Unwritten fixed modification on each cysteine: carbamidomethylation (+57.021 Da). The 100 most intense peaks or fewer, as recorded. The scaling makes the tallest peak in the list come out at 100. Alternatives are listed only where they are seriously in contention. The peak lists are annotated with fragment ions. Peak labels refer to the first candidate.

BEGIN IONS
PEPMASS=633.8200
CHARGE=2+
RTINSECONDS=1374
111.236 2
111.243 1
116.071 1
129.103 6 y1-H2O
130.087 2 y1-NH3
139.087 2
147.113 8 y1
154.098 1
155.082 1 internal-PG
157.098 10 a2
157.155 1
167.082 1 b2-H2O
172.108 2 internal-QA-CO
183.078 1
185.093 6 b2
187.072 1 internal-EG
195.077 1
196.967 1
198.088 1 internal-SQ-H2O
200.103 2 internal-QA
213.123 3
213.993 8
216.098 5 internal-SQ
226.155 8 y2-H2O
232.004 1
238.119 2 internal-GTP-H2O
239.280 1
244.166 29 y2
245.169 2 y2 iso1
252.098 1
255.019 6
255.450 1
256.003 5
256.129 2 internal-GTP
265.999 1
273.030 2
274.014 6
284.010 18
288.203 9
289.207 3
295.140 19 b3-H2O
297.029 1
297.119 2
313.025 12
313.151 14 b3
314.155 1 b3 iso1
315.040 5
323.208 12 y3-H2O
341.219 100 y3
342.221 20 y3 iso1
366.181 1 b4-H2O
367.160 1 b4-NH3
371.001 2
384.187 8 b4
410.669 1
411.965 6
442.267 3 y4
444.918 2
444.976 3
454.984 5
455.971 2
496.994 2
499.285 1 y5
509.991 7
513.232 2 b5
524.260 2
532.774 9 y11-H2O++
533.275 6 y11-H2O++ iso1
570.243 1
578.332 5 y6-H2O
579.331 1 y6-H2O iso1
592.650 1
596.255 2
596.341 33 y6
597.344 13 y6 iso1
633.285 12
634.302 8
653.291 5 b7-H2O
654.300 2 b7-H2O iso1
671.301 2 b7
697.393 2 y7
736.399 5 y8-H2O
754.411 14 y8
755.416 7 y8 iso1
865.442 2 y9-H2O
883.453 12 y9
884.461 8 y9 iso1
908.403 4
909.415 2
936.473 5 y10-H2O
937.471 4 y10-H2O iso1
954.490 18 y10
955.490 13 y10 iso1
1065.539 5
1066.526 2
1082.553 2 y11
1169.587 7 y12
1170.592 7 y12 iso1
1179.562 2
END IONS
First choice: PSQAEGTPGTPPK
Confidence in the match: almost certain, 99%
Modified residues: none
Elemental formula: C54H87N15O20
Bond coverage: 12 of 12
Protein match: Pleckstrin homology domain-containing family O member 2 (PLEKHO2, Q8TD55)
Protein positions: 355-367
Taxon: Homo sapiens
Neutral mass: 1265.625 Da

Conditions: The sample derives from Homo sapiens. Proteins were cut into peptides with trypsin. The method of fragmentation was HCD.